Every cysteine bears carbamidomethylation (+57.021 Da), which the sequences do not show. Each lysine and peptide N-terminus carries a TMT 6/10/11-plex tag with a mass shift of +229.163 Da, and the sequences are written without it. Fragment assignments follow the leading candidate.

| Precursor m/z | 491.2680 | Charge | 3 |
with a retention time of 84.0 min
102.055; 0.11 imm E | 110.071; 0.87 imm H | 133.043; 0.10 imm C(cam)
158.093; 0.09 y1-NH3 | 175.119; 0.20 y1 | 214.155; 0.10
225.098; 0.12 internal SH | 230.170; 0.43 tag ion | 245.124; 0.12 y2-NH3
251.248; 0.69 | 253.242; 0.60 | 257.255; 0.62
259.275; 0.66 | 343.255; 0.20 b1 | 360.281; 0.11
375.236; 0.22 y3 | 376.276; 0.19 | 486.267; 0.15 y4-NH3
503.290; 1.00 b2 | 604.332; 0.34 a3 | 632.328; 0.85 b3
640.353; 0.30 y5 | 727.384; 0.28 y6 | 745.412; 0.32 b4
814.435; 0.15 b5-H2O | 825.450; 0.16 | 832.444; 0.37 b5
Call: LCELSHQISR, confident
Elemental formula: C59[13C]4H107N18[15N]O19S; Matched intensity: 66%; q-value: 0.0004; Organism: Mytilus galloprovincialis; Observed mass: 1470.782 Da; Order taken from the database: H6-Q7, I8-S9

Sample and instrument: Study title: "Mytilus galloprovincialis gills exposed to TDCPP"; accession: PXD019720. The sample material stems from Mytilus galloprovincialis. The sample: run type: fraction series; material: gills; mixed conditions: control, solvent control (acetone) and TDCPP 10 µg/L at 7 and 28 days; extract: high pH reversed-phase peptide fraction; fraction: fraction 5. Protein cleavage by trypsin. Data were collected on LTQ Orbitrap Elite.